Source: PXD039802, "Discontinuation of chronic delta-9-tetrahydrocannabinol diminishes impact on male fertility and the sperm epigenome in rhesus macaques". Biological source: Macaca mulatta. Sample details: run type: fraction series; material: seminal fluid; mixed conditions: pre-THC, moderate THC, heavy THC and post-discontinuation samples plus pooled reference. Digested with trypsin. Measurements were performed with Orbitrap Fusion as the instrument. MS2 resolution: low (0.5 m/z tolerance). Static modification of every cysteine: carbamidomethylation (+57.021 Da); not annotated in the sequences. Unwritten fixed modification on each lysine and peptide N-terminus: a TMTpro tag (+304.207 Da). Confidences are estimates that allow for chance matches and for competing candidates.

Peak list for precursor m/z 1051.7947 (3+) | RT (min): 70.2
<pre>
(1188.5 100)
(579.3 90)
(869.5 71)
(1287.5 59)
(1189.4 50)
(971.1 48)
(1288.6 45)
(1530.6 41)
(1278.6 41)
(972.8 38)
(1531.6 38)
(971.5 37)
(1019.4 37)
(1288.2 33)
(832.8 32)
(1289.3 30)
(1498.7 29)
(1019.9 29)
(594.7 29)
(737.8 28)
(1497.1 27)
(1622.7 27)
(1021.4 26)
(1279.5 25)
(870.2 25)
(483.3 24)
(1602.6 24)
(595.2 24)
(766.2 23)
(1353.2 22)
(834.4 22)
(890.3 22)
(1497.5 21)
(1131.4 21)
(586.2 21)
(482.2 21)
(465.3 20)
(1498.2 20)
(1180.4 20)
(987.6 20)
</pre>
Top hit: CNPGTGQCVCLAGWVGEQCQHCGGR with an M+1 precursor, probability 0.55 / CNPGTGQCVCLAGWVGEQCQ[Deamidated]HCGGR, probability 0.15 / CNPGTGQCVCLAGWVGEQ[Deamidated]CQHCGGR, probability 0.15
Protein's organism: Macaca mulatta
Neutral mass: 3152.362 Da (M+1 peak)
Assigned peaks (top candidate): y5 at 586.2, y9 at 1131.4, y10 at 1188.5, y10++ at 594.7, y11 at 1287.5, y12++ at 737.8, y13 at 1530.6, y13++ at 766.2, y17++ at 987.6, b1 at 465.3, b2 at 579.3, b5 at 834.4, b7 at 1019.4, b9 at 1278.6, b12 at 1622.7, y10 M+1 at 1189.4, b9 M+1 at 1279.5, y13 M+1 at 1531.6